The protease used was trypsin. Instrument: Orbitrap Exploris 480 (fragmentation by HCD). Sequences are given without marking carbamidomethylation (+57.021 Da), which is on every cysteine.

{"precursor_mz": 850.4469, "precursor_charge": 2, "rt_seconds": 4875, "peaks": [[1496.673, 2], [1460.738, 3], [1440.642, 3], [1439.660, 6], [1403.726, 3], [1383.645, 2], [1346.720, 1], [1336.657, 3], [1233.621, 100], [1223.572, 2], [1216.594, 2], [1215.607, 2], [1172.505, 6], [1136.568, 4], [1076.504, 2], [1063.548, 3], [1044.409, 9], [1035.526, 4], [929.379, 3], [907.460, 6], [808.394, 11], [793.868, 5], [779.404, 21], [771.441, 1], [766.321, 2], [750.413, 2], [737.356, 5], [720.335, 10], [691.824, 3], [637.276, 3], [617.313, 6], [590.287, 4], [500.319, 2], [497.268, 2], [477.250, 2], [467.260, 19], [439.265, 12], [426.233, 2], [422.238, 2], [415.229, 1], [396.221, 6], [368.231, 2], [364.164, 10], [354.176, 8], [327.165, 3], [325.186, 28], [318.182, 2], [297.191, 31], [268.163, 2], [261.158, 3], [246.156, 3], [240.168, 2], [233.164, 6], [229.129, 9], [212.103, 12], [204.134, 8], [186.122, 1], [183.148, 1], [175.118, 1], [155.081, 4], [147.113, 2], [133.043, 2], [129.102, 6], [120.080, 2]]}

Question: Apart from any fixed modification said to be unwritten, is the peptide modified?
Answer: None.

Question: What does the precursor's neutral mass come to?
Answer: The expression (m/z − 1.00728) × 2 evaluates to 1698.879 Da.

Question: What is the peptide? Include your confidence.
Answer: AAPGGIPTQVAFSQEAR
How sure: strong, 90%
Not ruled out: none found

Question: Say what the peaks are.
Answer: immonium F (120.08), internal PG (155.08), y_1 (175.12), internal PGG (212.10), y_2-NH3 (229.13), y_2 (246.16), internal GIP (268.16), internal PGGI (325.19), internal PTQ (327.17), b_5 (354.18), internal PGGIP (422.24), internal PTQV (426.23), a_6 (439.27), b_6 (467.26), internal PTQVA (497.27), y_5 (590.29), y_11++ (617.31), y_6-NH3 (720.34), y_6 (737.36), y_15++ (779.40), y_7 (808.39), y_8 (907.46), y_9 (1035.53), y_10 (1136.57), y_11-H2O (1215.61), y_11-NH3 (1216.59), y_11 (1233.62), y_13 (1403.73), y_14 (1460.74)
Likely also present: IFGPIKDYECLCGK (2+), giving y_1 (147.11), y_2 (204.13), b_2 (261.16), b_3 (318.18), y_3 (364.16), y_4 (477.25), y_5 (637.28), y_6 (766.32), b_7 (771.44), y_7 (929.38), y_8 (1044.41), b_9 (1063.55), y_9 (1172.51), b_10 (1223.57), b_11 (1336.66), y_12 (1439.66)